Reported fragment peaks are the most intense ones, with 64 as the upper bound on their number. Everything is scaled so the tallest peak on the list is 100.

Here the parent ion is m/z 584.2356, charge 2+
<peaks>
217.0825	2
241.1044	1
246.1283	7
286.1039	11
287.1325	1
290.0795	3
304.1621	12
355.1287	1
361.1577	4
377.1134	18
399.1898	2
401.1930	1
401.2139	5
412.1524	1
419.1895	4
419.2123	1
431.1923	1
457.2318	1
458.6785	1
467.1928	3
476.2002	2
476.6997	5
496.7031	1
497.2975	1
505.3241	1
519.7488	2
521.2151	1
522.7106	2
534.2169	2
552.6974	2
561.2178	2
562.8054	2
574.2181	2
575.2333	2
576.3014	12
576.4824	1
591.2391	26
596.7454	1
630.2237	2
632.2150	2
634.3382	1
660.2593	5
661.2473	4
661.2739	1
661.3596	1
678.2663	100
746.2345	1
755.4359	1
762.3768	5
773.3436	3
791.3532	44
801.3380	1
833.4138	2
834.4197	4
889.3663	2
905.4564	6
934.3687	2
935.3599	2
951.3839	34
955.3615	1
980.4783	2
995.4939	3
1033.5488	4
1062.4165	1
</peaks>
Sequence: SEC(+57.02)LSGDDER - 99%
Modifications: carbamidomethylation on C3 | Precursor error: +4.8 ppm | Cleavages seen: 7 of 9 | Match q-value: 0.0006 | Order not shown by the fragments: S1-E2, E9-R10
Fragment annotation:
217.0825	b2
287.1325	y2-NH3
290.0795	EC(+57.02) internal
304.1621	y2
361.1577	C(+57.02)LS internal
377.1134	b3
419.1895	y3
467.1928	y8-H2O++
476.2002	y8++
534.2169	y4
575.2333	precursor-H2O++
591.2391	y5
660.2593	y6-H2O
661.2473	y6-NH3
678.2663	y6
773.3436	y7-H2O
791.3532	y7
951.3839	y8
1062.4165	y9-H2O

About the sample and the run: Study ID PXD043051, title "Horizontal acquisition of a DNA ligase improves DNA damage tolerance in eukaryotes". Source organism: Adineta vaga. Sample details: material: whole animal soluble protein extract. For digestion, trypsin was used. The experiment used timsTOF Pro as its mass spectrometer.